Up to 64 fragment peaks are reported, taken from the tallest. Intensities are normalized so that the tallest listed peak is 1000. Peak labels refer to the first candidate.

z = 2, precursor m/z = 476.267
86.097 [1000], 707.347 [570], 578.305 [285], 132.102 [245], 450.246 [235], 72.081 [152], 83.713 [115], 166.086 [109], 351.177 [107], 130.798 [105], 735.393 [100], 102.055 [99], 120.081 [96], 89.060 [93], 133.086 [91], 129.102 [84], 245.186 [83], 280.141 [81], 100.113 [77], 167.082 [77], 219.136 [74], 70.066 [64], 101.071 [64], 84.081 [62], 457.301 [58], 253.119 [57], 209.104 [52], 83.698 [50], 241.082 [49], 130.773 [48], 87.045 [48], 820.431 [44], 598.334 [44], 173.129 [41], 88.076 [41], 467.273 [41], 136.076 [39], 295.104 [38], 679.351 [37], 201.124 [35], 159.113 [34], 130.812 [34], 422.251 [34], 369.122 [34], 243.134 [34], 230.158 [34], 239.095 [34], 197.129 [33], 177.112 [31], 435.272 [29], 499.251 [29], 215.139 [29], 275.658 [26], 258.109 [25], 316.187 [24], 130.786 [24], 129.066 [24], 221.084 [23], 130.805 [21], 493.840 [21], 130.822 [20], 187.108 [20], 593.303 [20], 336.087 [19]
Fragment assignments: 132.10 (y1+); 245.19 (y2+); 209.10 (b2+); 280.14 (b3+); 351.18 (b4+); 450.25 (b5+); 578.31 (b6+); 707.35 (b7+); 820.43 (b8+); 422.25 (a5+); 679.35 (a7+); 215.14 (EL-CO internal); 243.13 (EL internal); 258.11 (QE internal); 72.08 (imm V); 86.10 (imm L/I); 101.07 (imm Q); 102.06 (imm E)
Proposed peptides: {"AHAAVQELL": "firm"}
Mods: none
Chemical formula: C42H70N12O13
Calculated monoisotopic mass: 950.5185 Da
Intensity explained: 58%
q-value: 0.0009

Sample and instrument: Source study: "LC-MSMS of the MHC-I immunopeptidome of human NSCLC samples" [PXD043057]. Biological source: Homo sapiens. Sample details: material: lung tumor tissue; clinical group: non-small cell lung carcinoma; extract: MHC class I immunoprecipitation (W6/32), eluted peptides. Peptides analyzed as is, no protease digest. The spectra were recorded on orbitrap.